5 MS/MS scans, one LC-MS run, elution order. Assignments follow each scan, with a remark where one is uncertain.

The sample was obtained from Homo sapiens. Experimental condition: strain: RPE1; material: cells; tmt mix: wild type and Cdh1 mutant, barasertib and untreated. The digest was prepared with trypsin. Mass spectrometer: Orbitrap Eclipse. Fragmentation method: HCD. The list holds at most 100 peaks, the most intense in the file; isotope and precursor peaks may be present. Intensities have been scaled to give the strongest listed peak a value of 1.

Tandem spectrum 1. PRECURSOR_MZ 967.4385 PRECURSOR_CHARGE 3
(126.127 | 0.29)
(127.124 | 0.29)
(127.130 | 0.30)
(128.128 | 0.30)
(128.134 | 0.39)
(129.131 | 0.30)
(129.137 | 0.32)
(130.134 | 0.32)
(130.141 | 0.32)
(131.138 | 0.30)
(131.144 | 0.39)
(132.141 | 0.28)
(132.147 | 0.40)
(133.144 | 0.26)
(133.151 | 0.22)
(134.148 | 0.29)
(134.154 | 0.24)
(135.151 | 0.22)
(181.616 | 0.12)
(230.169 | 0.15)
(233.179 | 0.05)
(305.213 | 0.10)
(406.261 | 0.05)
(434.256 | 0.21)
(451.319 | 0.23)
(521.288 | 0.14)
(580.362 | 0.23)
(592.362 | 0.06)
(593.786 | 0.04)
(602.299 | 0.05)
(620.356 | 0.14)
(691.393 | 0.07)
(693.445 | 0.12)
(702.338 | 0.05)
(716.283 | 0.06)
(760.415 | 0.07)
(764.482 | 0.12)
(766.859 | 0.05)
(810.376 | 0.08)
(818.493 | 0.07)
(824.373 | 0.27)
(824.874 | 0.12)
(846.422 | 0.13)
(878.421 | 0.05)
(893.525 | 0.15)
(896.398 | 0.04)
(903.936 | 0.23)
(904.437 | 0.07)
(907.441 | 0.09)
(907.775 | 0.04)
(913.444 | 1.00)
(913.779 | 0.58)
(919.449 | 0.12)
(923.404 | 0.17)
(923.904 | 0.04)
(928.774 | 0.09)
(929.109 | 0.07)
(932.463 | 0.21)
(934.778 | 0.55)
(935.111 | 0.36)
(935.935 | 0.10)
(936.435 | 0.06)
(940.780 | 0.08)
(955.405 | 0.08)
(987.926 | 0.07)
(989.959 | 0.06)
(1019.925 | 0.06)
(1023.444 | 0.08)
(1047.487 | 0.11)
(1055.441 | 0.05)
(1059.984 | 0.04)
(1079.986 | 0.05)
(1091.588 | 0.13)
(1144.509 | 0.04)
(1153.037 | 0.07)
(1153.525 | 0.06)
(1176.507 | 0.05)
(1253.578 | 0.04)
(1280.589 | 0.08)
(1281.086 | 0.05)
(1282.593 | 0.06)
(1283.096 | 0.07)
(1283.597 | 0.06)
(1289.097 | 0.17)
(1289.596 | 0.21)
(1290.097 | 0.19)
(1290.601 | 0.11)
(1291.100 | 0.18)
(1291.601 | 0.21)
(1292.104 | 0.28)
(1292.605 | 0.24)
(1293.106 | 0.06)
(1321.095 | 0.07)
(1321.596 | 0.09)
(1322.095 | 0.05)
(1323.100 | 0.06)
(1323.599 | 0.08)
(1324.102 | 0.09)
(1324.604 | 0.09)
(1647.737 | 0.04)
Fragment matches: reporter at 126.127, reporter at 127.124, reporter at 127.130, reporter at 128.128, reporter at 128.134, reporter at 129.131, reporter at 129.137, reporter at 130.134, reporter at 130.141, reporter at 131.138, reporter at 131.144, reporter at 132.141, reporter at 132.147, reporter at 133.144, reporter at 133.151, reporter at 134.148, reporter at 134.154, reporter at 135.151, intact tag at 305.213, a1 at 406.261, b1 at 434.256, y1 at 451.319, b2 at 521.288, y2 at 580.362, a3 at 592.362, b9-H3PO4++ at 602.299, b3 at 620.356, b4 at 691.393, y3 at 693.445, b11-H3PO4++ at 702.338, b5-H3PO4 at 760.415, y4 at 764.482, b12-H3PO4++ at 766.859, b13-H3PO4++ at 824.373, b13-H3PO4++ M+1 at 824.874, y12-CH4SO++ at 846.422, y12++ at 878.421, y5 at 893.525, y13-CH4SO++ at 903.936, y13-CH4SO++ M+1 at 904.437, b7-H3PO4 at 932.463, precursor-H3PO4+++ at 934.778, precursor-H3PO4+++ M+1 at 935.111, y13++ at 935.935, y13++ M+1 at 936.435, b15-H3PO4++ at 955.405, b16-H3PO4++ at 1019.925, b8-H3PO4 at 1047.487, b17-H3PO4++ at 1055.441, y7-CH4SO at 1091.588, b19-H3PO4++ at 1176.507, y8-NH3 at 1253.578, b13-H3PO4 at 1647.737
Peptide: (tmtpro)-ESVAS(ph)GDDRAEEDM(ox)DEAIEK(tmtpro) (0.99)
Calculated mass: 2899.2927 Da
Precursor mass error: +0.3 ppm
Intensity explained: 63%
Cleavages seen: 11 of 19
Protein: Microtubule-associated protein 1B (MAP1B, P46821)
Location: 991-1010
Neutral mass: 2899.294 Da
Residues the ladder does not order: S5-D7, R9-D15

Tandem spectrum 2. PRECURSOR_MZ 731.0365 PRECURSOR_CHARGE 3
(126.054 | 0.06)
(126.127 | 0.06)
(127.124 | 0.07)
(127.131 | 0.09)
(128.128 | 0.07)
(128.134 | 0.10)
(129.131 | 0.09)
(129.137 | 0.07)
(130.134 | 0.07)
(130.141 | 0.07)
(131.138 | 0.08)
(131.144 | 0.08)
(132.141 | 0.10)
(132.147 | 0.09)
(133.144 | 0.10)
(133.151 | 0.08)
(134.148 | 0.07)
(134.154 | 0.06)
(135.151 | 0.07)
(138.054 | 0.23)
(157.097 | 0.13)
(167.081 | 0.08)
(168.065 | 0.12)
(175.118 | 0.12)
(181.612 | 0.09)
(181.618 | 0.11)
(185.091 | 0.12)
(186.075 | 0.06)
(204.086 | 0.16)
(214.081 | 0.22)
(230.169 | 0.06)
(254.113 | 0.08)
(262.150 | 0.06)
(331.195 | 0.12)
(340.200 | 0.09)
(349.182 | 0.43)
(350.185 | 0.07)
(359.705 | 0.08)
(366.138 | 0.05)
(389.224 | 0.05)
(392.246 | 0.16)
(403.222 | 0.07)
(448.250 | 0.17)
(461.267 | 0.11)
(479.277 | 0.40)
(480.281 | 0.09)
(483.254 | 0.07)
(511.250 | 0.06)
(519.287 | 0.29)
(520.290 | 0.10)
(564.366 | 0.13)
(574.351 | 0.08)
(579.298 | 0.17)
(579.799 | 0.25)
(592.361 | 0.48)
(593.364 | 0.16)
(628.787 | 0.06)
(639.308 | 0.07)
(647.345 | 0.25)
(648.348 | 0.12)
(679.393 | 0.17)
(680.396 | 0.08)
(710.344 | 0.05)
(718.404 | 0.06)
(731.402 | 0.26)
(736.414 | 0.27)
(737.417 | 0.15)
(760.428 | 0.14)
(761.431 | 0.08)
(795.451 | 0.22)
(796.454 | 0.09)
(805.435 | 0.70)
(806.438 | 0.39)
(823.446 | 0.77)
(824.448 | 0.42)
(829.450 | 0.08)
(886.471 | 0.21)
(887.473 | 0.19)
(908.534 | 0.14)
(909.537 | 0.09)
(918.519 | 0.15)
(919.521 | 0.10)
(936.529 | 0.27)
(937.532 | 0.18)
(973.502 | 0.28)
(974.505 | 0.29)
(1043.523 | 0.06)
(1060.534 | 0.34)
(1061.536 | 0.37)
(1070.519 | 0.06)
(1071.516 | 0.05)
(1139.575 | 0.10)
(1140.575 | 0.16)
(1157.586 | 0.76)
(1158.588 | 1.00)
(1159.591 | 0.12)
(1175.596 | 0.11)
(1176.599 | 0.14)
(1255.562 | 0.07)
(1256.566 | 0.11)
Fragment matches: reporter at 126.127, reporter at 127.124, reporter at 127.131, reporter at 128.128, reporter at 128.134, reporter at 129.131, reporter at 129.137, reporter at 130.134, reporter at 130.141, reporter at 131.138, reporter at 131.144, reporter at 132.141, reporter at 132.147, reporter at 133.144, reporter at 133.151, reporter at 134.148, reporter at 134.154, reporter at 135.151, int(PS-CO) at 157.097, int(PS-H2O) at 167.081, y1 at 175.118, int(PS) at 185.091, y2 at 262.150, y3 at 349.182, y3 M+1 at 350.185, b1 at 392.246, y4 at 448.250, b2-H2O at 461.267, b2 at 479.277, b2 M+1 at 480.281, y5 at 519.287, y5 M+1 at 520.290, a3 at 564.366, b3-H2O at 574.351, y12-H3PO4++ at 579.298, y12-H3PO4++ M+1 at 579.799, b3 at 592.361, b3 M+1 at 593.364, y6 at 647.345, y6 M+1 at 648.348, b4 at 679.393, b4 M+1 at 680.396, b5-H2O at 718.404, b5 at 736.414, b5 M+1 at 737.417, y7 at 760.428, y7 M+1 at 761.431, a6 at 795.451, a6 M+1 at 796.454, b6-H2O at 805.435, b6-H2O M+1 at 806.438, b6 at 823.446, b6 M+1 at 824.448, y8-H3PO4 at 829.450, y9-H3PO4 at 886.471, y9-H3PO4 M+1 at 887.473, a7 at 908.534, a7 M+1 at 909.537, b7-H2O at 918.519, b7-H2O M+1 at 919.521, b7 at 936.529, b7 M+1 at 937.532, y10-H3PO4 at 973.502, y10-H3PO4 M+1 at 974.505, y11-H3PO4 at 1060.534, y11-H3PO4 M+1 at 1061.536, y12-H3PO4 at 1157.586, y12-H3PO4 M+1 at 1158.588, y12-H3PO4 M+2 at 1159.591, y12 at 1255.562
Peptide: (tmtpro)-SSISGSLPSSGS(ph)LQAVSSR (0.98)
Calculated mass: 2190.0854 Da
Precursor mass error: +1.0 ppm
Intensity explained: 82%
Cleavages seen: 14 of 18
Protein: Rab11 family-interacting protein 5 (RAB11FIP5, Q9BXF6)
Location: 356-374
Neutral mass: 2190.088 Da
Residues the ladder does not order: P8-S12

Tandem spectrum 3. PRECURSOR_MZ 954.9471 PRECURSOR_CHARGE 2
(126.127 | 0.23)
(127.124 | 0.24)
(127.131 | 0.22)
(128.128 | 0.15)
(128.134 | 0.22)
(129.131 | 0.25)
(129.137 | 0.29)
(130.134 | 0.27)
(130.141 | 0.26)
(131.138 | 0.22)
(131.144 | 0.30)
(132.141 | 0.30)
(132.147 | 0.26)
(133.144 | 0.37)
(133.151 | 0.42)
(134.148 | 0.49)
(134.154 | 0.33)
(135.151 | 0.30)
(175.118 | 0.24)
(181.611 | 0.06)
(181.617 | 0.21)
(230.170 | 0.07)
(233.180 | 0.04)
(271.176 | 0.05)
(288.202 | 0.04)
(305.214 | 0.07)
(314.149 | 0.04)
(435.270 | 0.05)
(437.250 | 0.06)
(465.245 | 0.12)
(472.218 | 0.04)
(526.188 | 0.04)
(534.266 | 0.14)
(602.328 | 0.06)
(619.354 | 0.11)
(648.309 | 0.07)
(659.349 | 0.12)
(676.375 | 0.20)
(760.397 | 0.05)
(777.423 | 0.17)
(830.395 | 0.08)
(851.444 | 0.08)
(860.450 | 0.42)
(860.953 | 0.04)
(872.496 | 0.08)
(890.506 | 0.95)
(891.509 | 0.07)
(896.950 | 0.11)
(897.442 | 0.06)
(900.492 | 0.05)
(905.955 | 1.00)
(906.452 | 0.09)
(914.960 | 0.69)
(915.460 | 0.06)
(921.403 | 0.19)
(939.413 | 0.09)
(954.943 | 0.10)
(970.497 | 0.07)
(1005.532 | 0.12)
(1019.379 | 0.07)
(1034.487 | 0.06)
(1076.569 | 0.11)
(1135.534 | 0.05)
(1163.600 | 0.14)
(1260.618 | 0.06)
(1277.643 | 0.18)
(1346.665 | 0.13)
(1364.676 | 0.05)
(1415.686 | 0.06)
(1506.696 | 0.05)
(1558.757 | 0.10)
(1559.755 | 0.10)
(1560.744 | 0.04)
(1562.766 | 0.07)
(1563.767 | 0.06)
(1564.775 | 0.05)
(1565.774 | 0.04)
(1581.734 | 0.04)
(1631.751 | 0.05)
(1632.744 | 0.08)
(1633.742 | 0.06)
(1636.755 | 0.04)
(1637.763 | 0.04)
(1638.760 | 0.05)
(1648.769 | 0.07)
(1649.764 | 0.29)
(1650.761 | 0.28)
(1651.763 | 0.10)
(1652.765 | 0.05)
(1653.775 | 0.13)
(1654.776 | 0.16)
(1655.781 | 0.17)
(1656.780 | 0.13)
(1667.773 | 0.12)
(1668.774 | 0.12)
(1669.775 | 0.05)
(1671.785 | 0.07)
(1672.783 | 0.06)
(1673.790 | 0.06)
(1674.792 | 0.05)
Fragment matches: reporter at 126.127, reporter at 127.124, reporter at 127.131, reporter at 128.128, reporter at 128.134, reporter at 129.131, reporter at 129.137, reporter at 130.134, reporter at 130.141, reporter at 131.138, reporter at 131.144, reporter at 132.141, reporter at 132.147, reporter at 133.144, reporter at 133.151, reporter at 134.148, reporter at 134.154, reporter at 135.151, y1 at 175.118, y2-NH3 at 271.176, y2 at 288.202, intact tag at 305.214, y3 at 435.270, a1 at 437.250, b1 at 465.245, b2-H3PO4 at 534.266, y5-NH3 at 602.328, y5 at 619.354, b3-H3PO4 at 648.309, y6-NH3 at 659.349, y6 at 676.375, y7-NH3 at 760.397, y7 at 777.423, y8-H2O at 872.496, y8 at 890.506, y8 M+1 at 891.509, precursor-H3PO4++ at 905.955, precursor-H3PO4++ M+1 at 906.452, b6-H3PO4 at 921.403, precursor++ at 954.943, y9 at 1005.532, b6 at 1019.379, b7-H3PO4 at 1034.487, y10 at 1076.569, b8-H3PO4 at 1135.534, y11 at 1163.600, y12-NH3 at 1260.618, y12 at 1277.643, y13-H3PO4 at 1346.665
Peptide: (tmtpro)-C(cam)S(ph)NSADITGPSFIR (0.98)
Calculated mass: 1907.8773 Da
Precursor mass error: +1.2 ppm
Intensity explained: 66%
Cleavages seen: 12 of 13
Protein: Rho GTPase-activating protein 29 (ARHGAP29, Q52LW3)
Location: 518-531
Neutral mass: 1907.880 Da
Residues the ladder does not order: P10-S11

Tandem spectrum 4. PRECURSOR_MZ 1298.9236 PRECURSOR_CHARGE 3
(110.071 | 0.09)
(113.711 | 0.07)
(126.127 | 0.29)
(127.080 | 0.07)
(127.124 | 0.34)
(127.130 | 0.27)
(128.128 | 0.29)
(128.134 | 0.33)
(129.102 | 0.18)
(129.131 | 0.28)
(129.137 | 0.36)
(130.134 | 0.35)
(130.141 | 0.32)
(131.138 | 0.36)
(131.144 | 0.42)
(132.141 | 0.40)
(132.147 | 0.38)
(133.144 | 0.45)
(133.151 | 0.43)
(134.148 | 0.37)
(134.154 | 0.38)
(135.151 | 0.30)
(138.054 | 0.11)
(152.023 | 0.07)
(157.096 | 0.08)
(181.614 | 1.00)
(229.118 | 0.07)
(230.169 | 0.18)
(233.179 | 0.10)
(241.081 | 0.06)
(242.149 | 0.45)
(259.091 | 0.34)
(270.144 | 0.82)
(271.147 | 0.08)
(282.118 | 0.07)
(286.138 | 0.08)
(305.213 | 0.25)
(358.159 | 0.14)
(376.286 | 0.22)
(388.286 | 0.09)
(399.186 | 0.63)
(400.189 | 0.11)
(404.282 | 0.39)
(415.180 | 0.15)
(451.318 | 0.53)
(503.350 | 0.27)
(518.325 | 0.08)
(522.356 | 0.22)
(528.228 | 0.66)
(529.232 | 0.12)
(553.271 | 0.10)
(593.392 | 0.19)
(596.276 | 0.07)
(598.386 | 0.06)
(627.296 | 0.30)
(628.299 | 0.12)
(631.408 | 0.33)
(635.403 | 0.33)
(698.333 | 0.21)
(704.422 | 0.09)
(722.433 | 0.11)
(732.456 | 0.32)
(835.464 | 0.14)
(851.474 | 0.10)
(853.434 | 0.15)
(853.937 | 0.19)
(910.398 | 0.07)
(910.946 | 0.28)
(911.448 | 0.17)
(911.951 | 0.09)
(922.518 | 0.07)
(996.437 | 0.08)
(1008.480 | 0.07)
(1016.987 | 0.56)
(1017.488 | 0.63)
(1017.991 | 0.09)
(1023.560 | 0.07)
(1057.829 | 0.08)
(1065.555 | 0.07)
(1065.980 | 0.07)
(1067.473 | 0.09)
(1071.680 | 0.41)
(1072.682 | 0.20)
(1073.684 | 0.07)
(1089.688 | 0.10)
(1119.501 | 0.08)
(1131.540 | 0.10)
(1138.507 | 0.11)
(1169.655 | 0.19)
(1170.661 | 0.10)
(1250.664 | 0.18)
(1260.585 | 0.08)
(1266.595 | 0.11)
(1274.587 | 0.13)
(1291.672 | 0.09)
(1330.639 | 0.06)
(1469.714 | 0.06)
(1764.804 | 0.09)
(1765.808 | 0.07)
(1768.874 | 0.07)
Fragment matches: imm H at 110.071, reporter at 126.127, reporter at 127.124, reporter at 127.130, reporter at 128.128, reporter at 128.134, int(GV-CO) at 129.102, reporter at 129.131, reporter at 129.137, reporter at 130.134, reporter at 130.141, reporter at 131.138, reporter at 131.144, reporter at 132.141, reporter at 132.147, reporter at 133.144, reporter at 133.151, reporter at 134.148, reporter at 134.154, reporter at 135.151, int(GV) at 157.096, int(VE) at 229.118, int(EE-H2O) at 241.081, a3 at 242.149, int(EE) at 259.091, b3 at 270.144, b3 M+1 at 271.147, int(GSH) at 282.118, int(GVE) at 286.138, intact tag at 305.213, int(VEE) at 358.159, b4 at 399.186, b4 M+1 at 400.189, int(GVEE) at 415.180, y1 at 451.318, y2 at 522.356, b5 at 528.228, b5 M+1 at 529.232, y3 at 593.392, b6 at 627.296, b6 M+1 at 628.299, b7 at 698.333, y4-H2O at 704.422, y4 at 722.433, y5 at 851.474, y14-H3PO4++ at 853.434, y14-H3PO4++ M+1 at 853.937, y15-H3PO4++ at 910.946, y15-H3PO4++ M+1 at 911.448, y15-H3PO4++ M+2 at 911.951, y6 at 922.518, y17-H3PO4++ at 1016.987, y17-H3PO4++ M+1 at 1017.488, y17-H3PO4++ M+2 at 1017.991, y7 at 1023.560, y17++ at 1065.980, b12-H2O at 1119.501, y11-H3PO4 at 1291.672, y23-H3PO4++ at 1330.639, b18 at 1764.804, b18 M+1 at 1765.808
Peptide: (ac)-AGVEEVAASGSHLNGDLDPDDREEGAAS(ph)TAEEAAK(tmtpro) (0.95)
Calculated mass: 3893.7401 Da
Precursor mass error: +2.3 ppm
Intensity explained: 71%
Cleavages seen: 13 of 34
Protein: Methionine aminopeptidase 2 (METAP2, P50579)
Location: 2-36
Neutral mass: 3893.749 Da
Residues the ladder does not order: A1-V3, A8-D18, P19-S28

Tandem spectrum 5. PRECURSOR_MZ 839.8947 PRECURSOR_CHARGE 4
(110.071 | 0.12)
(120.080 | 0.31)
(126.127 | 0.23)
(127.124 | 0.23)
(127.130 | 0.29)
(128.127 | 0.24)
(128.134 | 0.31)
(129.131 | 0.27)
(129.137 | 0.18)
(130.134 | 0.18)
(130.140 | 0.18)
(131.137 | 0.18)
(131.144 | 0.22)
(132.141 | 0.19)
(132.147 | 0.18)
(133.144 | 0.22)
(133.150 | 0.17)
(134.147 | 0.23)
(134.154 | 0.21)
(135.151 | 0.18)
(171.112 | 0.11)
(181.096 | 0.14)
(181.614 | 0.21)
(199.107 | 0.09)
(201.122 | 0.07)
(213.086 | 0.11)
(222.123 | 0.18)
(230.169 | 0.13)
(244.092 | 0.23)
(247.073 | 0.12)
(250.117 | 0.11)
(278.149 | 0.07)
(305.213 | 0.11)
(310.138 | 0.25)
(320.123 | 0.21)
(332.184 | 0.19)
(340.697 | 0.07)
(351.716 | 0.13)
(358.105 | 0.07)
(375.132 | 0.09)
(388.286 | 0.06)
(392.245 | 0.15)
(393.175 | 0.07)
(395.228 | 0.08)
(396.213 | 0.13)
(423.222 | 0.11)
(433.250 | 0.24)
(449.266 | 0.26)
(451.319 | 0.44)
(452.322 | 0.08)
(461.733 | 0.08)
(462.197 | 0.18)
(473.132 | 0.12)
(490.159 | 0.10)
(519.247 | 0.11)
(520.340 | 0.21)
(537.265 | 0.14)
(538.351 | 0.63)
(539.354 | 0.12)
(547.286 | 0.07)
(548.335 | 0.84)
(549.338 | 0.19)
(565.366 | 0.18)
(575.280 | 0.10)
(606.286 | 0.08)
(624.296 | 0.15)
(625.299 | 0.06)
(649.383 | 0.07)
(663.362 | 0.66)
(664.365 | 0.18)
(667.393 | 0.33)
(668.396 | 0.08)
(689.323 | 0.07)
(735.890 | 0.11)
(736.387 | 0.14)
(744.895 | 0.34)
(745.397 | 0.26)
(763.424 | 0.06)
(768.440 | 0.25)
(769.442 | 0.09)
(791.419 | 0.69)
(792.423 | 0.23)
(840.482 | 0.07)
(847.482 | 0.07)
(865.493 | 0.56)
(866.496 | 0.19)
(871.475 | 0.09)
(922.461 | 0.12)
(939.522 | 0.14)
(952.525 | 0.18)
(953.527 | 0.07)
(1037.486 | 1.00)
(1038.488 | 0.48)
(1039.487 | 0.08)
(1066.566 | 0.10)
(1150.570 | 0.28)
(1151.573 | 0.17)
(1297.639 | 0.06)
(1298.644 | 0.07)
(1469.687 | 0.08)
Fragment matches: imm F at 120.080, reporter at 126.127, reporter at 127.124, reporter at 127.130, reporter at 128.127, reporter at 128.134, reporter at 129.131, reporter at 129.137, reporter at 130.134, reporter at 130.140, reporter at 131.137, reporter at 131.144, reporter at 132.141, reporter at 132.147, reporter at 133.144, reporter at 133.150, reporter at 134.147, reporter at 134.154, reporter at 135.151, int(PT-CO) at 171.112, int(PT-H2O) at 181.096, int(PT) at 199.107, int(PD) at 213.086, int(DQ) at 244.092, int(MD) at 247.073, intact tag at 305.213, int(PPD) at 310.138, int(FGD) at 320.123, int(DQM) at 375.132, b1 at 392.245, int(PPDL) at 423.222, y5++ at 433.250, b2 at 449.266, y1 at 451.319, y1 M+1 at 452.322, int(DQMD) at 490.159, a3 at 520.340, int(PPDLN) at 537.265, y2 at 538.351, y2 M+1 at 539.354, b3 at 548.335, b3 M+1 at 549.338, int(PPDLNS) at 624.296, int(PPDLNS) M+1 at 625.299, y3-H2O at 649.383, b4 at 663.362, b4 M+1 at 664.365, y3 at 667.393, y3 M+1 at 668.396, y11-H2O++ at 735.890, y11-NH3++ at 736.387, y11++ at 744.895, y11++ M+1 at 745.397, a5 at 763.424, y4 at 768.440, y4 M+1 at 769.442, b5 at 791.419, b5 M+1 at 792.423, y5-H2O at 847.482, y5 at 865.493, y5 M+1 at 866.496, b6 at 922.461, y6 at 952.525, y6 M+1 at 953.527, b7 at 1037.486, b7 M+1 at 1038.488, b7 M+2 at 1039.487, y7 at 1066.566, b8 at 1150.570, b8 M+1 at 1151.573, b9 at 1297.639, b9 M+1 at 1298.644, b11 at 1469.687
Peptide: (tmtpro)-SGVDQMDLFGDMST(ph)PPDLNSPTESK(tmtpro) (0.60) / (tmtpro)-SGVDQMDLFGDMS(ph)TPPDLNSPTESK(tmtpro) (0.35)
Positional isomers that this scan does not fully resolve.
Protein: Disabled homolog 2 (DAB2, P98082)
Location: 208-232
Neutral mass: 3355.550 Da